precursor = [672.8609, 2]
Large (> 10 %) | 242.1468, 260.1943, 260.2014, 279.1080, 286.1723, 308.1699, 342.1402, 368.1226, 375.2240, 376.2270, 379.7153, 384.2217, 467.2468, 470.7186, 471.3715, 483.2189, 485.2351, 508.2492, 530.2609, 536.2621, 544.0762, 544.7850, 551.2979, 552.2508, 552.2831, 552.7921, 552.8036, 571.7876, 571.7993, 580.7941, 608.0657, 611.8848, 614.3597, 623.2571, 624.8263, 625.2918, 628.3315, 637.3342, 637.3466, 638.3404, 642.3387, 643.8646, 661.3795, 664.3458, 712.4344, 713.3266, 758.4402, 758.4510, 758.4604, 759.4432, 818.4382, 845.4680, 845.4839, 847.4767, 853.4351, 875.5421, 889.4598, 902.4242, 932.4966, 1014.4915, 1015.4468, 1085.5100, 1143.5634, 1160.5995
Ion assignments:
260.1943	y2
375.2240	y3
661.3795	y6
758.4402	y7
379.7153	y7^2+
845.4680	y8
932.4966	y9
552.2831	y11^2+
1160.5995	y12
580.7941	y12^2+
637.3466	y13^2+
242.1468	b3
1085.5100	b12
1143.5634	y12-NH3
571.7993	y12-H2O^2+
628.3315	y13-H2O^2+
483.2189	b6-NH3
664.3458	p-NH3^2+
384.2217	internal PSAK
Proposed peptide: ALGGNSSPSAKDIK, 99%
Molecular formula: C56H97N17O21; Calculated monoisotopic mass: 1343.7045 Da; Error: +2.0 ppm; Share of listed intensity explained: 37%; Bonds covered: 9 of 13; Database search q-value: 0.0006

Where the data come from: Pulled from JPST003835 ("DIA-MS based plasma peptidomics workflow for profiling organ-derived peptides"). Organism: Mus musculus. Sample details: material: pancreas; extract: endogenous peptide extract. The samples were not digested with a protease. Tandem mass spectra were obtained on timsTOF HT.